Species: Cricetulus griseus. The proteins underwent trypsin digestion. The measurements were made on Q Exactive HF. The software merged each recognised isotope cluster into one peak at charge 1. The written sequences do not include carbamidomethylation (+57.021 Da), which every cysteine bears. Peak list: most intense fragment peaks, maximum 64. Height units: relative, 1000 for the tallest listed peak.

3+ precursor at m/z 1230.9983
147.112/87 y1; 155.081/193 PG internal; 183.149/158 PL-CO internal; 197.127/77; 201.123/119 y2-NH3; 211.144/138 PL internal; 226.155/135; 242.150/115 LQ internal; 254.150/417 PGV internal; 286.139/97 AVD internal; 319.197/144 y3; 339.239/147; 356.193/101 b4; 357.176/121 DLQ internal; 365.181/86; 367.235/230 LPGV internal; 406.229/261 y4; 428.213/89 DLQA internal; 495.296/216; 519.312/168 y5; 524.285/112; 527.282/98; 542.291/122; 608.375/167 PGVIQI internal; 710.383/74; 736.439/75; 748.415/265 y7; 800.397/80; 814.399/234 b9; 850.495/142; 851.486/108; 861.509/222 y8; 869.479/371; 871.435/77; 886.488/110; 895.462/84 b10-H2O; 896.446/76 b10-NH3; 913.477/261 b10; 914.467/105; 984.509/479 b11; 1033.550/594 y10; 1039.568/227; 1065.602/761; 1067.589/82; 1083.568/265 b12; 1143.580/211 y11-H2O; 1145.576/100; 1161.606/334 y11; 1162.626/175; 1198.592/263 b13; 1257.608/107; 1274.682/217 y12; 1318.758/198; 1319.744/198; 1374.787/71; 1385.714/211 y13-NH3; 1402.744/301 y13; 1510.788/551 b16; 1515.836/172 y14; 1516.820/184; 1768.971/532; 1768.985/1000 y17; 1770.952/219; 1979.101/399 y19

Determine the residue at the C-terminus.
K, lysine.

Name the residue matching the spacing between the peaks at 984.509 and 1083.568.
Here the gap is 99.059, a match for valine (V) with its residue mass of 99.068.

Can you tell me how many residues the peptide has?
37 residues.

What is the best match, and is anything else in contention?
1) IGGQSSGQVVAVDLQAMAPLPGVIQIQGDITQLSTAK [0.99]

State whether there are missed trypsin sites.
None.